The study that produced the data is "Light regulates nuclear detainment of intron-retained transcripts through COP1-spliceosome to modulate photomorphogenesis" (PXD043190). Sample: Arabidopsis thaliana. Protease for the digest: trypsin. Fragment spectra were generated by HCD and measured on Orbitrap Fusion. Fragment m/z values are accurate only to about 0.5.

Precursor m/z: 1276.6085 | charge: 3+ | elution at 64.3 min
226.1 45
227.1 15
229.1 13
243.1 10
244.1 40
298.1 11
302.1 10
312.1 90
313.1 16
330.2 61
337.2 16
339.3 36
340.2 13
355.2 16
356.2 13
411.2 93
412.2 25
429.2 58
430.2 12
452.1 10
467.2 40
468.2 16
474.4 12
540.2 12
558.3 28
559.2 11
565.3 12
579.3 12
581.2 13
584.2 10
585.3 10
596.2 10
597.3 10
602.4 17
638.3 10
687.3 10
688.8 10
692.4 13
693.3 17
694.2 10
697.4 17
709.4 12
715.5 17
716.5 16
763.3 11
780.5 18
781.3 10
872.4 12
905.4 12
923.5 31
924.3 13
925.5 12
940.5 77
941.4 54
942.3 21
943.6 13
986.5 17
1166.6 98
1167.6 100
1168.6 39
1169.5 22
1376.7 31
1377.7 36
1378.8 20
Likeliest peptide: [Acetyl]-ADTVEEPQLQNGAAPAESETEQNPIPEPQLQTEPK
How sure: probable
Competing matches: nothing close
Formula: C162H255N43O64; Calculated monoisotopic mass: 3826.8021 Da; Precursor mass error: +0.4 ppm; Cleavages seen: 12 of 34; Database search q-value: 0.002; Order not fixed by the main ion series: A1-D2, P7-N23, P24-I25, P26-E27, P28-Q29, T32-E33, P34-K35
Fragment assignments: 244.1 is y_2, 474.4 is y_4, 602.4 is y_5, 715.5 is y_6, 940.5 is y_8, 1166.6 is y_10, 1376.7 is y_12, 229.1 is b_2, 330.2 is b_3, 429.2 is b_4, 558.3 is b_5, 687.3 is b_6, 226.1 is y_2-H2O, 355.2 is y_3-H2O, 923.5 is y_8-NH3, 312.1 is b_3-H2O, 411.2 is b_4-H2O, 540.2 is b_5-H2O, 1377.7 is b_13-H2O, 302.1 is a_3, 412.2 is b_4-H2O isotope, 430.2 is b_4 isotope, 559.2 is b_5 isotope, 924.3 is y_8-NH3 isotope, 941.4 is y_8 isotope, 1378.8 is b_13-H2O isotope